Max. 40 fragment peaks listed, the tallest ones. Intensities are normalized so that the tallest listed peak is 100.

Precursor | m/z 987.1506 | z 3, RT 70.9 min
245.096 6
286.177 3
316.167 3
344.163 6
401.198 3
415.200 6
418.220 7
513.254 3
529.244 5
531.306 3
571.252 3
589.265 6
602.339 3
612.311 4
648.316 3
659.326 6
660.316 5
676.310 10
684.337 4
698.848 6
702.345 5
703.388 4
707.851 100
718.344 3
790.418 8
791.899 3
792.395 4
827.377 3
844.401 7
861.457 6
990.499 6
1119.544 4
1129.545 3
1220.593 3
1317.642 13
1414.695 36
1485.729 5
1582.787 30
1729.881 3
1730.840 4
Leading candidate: no peptide assigned

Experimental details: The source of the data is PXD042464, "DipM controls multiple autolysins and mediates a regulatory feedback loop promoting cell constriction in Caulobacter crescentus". The biological source of the sample is Caulobacter vibrioides. Conditions of this sample: strain: NA1000 derivative; material: cells; extract: anti-FLAG co-immunoprecipitation after formaldehyde crosslinking. Protein digestion was performed with trypsin. The measurements used Q Exactive Plus as the mass spectrometer and HCD for fragmentation.